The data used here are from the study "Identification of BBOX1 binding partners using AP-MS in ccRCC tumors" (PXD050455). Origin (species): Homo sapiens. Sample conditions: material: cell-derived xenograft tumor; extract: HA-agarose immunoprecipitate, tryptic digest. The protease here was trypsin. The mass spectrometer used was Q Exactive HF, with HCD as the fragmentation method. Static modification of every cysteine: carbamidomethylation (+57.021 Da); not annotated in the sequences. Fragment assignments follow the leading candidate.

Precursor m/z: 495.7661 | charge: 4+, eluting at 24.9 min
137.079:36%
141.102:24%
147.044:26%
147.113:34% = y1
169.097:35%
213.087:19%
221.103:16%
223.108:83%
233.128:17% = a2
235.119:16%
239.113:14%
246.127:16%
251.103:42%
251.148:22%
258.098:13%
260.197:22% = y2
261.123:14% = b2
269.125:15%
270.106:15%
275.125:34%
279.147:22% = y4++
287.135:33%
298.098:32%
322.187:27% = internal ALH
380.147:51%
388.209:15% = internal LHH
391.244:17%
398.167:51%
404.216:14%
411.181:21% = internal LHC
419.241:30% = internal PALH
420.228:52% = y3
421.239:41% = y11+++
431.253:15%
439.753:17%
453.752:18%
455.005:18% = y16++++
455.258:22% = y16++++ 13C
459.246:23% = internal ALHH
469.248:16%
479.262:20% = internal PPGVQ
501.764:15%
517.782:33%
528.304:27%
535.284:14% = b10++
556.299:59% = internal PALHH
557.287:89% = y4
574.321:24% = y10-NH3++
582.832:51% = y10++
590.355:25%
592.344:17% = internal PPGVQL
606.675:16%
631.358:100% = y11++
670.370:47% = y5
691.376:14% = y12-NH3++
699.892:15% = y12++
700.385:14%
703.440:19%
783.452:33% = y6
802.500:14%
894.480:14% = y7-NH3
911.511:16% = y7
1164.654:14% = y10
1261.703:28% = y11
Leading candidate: YPALHHPPGVQLLHCIK (90%)
Calculated mass: 1979.0564 Da
Matched intensity: 52%